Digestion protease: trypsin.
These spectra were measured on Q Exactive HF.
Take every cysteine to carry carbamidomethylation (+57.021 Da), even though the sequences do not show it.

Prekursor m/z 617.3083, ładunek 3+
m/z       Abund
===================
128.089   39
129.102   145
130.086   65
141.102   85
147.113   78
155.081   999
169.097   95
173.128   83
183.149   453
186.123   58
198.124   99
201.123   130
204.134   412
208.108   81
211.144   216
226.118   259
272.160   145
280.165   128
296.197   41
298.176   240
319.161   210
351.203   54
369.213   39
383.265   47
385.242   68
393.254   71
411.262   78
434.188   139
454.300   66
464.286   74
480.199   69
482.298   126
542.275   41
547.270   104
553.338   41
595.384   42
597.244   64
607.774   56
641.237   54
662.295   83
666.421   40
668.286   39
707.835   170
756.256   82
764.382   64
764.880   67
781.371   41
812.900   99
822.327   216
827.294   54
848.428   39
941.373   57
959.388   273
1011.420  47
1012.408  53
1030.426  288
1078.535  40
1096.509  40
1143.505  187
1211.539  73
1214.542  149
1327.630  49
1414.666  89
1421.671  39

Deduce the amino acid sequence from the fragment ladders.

Precursor m/z 617.3083, charge 3+, neutral mass 1848.903 Da.

y ions in order from the C-terminus, measured from water plus a proton (19.018):
y1 147.113: +128.095 = K
y2 204.134: +57.021 = G
y3 319.161: +115.027 = D
y4 434.188: +115.027 = D
y5 547.270: +113.082 = L/I
y6 662.295: +115.025 = D
y7 822.327: +160.032 = C(+57.02)
y8 959.388: +137.061 = H
y9 1030.426: +71.038 = A
y10 1143.505: +113.079 = L/I
y11 1214.542: +71.037 = A
y12 1327.630: +113.088 = L/I
y13 1414.666: +87.036 = S
From the last y ion to the whole peptide (MH+): 435.24 = an open gap

b ladder (N-terminus first), start = proton (1.007):
b2 155.081: +154.074 = a gap (could be G + P, in either order)
b3 226.118: +71.037 = A

The complement of y 1414.666 lies 210.13 from b 226.118: a gap (could be L/I + P, in either order)

Putting the steps together: <gap 154.074>A<gap 210.13>SLALAHCDLDDGK. This is not a full sequence. Each L may be isoleucine.

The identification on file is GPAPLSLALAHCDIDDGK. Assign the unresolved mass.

The gap of 154.074 is GP, calculated 154.074.
The gap of 210.13 is PL, calculated 210.137.
Total: 1848.904 Da calculated, 1848.903 Da from the precursor.

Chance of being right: 0.99
Marked peaks:
| m/z | ion |
|---|---|
| 147.113 | y1+ |
| 204.134 | y2+ |
| 319.161 | y3+ |
| 434.188 | y4+ |
| 547.270 | y5+ |
| 662.295 | y6+ |
| 822.327 | y7+ |
| 959.388 | y8+ |
| 480.199 | y8++ |
| 1030.426 | y9+ |
| 1143.505 | y10+ |
| 1214.542 | y11+ |
| 607.774 | y11++ |
| 1327.630 | y12+ |
| 1414.666 | y13+ |
| 707.835 | y13++ |
| 764.382 | y14++ |
| 812.900 | y15++ |
| 542.275 | y15+++ |
| 848.428 | y16++ |
| 155.081 | b2+ |
| 226.118 | b3+ |
| 129.102 | y1-H2O+ |
| 130.086 | y1-NH3+ |
| 186.123 | y2-H2O+ |
| 941.373 | y8-H2O+ |
| 1012.408 | y9-H2O+ |
| 208.108 | b3-H2O+ |
| 198.124 | a3+ |
| 141.102 | int. PA-CO |
| 169.097 | int. PA |
| 173.128 | int. LS-CO |
| 183.149 | int. PL-CO |
| 201.123 | int. LS |
| 211.144 | int. PL |
| 272.160 | int. SLA |
| 280.165 | int. PLS-H2O |
| 298.176 | int. PLS |
| 369.213 | int. APLS |
| 385.242 | int. LSLA |
| 411.262 | int. PLSL |
| 482.298 | int. PLSLA |
| 595.384 | int. PLSLAL |
| 764.880 | y14++ 13C |